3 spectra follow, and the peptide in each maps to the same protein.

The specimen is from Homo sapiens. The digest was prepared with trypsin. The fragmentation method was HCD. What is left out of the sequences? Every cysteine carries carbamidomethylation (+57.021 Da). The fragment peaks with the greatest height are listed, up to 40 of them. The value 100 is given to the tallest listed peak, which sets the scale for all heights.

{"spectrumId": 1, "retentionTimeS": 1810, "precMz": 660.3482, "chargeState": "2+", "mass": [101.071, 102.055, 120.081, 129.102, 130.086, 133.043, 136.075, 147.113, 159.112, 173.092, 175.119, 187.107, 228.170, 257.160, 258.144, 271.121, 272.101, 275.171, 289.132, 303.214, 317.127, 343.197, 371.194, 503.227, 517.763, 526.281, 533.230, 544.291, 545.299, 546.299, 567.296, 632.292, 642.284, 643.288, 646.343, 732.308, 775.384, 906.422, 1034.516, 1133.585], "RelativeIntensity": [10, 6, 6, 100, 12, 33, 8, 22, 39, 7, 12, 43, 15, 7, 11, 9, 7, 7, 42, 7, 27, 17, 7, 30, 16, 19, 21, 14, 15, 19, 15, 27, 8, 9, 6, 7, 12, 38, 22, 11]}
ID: SVVKMEEELQK
Confidence: 99%
Marked peaks: 101.071 Q immonium | 102.055 E immonium | 129.102 y1-H2O | 130.086 y1-NH3 | 147.113 y1 | 159.112 a2 | 187.107 b2 | 257.160 y2-H2O | 258.144 y2-NH3 | 275.171 y2 | 371.194 internal-ELQ | 517.763 y8++ | 567.296 y9++ | 646.343 y5 | 775.384 y6 | 906.422 y7 | 1034.516 y8 | 1133.585 y9

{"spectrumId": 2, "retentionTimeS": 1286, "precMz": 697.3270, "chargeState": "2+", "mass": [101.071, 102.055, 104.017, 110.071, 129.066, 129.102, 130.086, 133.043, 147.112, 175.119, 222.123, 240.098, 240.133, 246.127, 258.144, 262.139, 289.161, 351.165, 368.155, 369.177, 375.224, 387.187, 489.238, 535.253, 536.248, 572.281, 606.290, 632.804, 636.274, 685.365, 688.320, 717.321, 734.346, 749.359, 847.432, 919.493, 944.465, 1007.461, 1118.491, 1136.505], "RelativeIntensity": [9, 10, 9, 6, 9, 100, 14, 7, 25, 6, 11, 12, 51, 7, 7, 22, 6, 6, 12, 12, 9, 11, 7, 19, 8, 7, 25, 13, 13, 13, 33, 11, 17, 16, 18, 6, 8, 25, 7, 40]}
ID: EKECLQACLDK
Confidence: 99%
Marked peaks: 101.071 Q immonium | 102.055 a1 | 129.102 y1-H2O | 130.086 y1-NH3 | 133.043 C(cam) immonium | 147.112 y1 | 240.133 b2-H2O | 258.144 b2 | 262.139 y2 | 369.177 b3-H2O | 375.224 y3 | 387.187 b3 | 535.253 y4 | 606.290 y5 | 632.804 y10++ | 688.320 precursor-H2O++ | 717.321 y6-NH3 | 734.346 y6 | 847.432 y7 | 1007.461 y8 | 1118.491 y9-H2O | 1136.505 y9

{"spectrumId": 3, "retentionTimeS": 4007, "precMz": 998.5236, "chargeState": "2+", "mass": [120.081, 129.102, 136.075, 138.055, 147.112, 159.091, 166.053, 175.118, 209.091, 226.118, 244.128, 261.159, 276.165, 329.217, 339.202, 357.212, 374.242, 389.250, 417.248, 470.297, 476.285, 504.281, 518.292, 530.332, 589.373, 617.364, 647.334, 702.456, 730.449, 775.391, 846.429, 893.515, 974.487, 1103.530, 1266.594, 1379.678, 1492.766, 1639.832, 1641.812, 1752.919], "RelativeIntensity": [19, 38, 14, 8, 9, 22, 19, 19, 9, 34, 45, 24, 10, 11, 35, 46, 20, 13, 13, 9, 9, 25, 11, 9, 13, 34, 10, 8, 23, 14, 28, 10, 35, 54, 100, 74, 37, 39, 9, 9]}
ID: DKIFLLYEQAQEEITR
Confidence: 99%
Marked peaks: 120.081 F immonium | 136.075 Y immonium | 175.118 y1 | 226.118 b2-H2O | 244.128 b2 | 261.159 internal-IF | 276.165 y2 | 329.217 a3 | 339.202 b3-H2O | 357.212 b3 | 374.242 internal-IFL | 389.250 y3 | 476.285 a4 | 504.281 b4 | 518.292 y4 | 589.373 a5 | 617.364 b5 | 647.334 y5 | 702.456 a6 | 730.449 b6 | 775.391 y6 | 846.429 y7 | 893.515 b7 | 974.487 y8 | 1103.530 y9 | 1266.594 y10 | 1379.678 y11 | 1492.766 y12 | 1639.832 y13 | 1752.919 y14

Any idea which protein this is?
Testis-specific gene 10 protein (TSGA10, Q9BZW7).

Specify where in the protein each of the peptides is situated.
DKIFLLYEQAQEEITR (62-77), EKECLQACLDK (269-279), SVVKMEEELQK (486-496).

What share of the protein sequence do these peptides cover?
That is 38 of 698 residues, so 5%.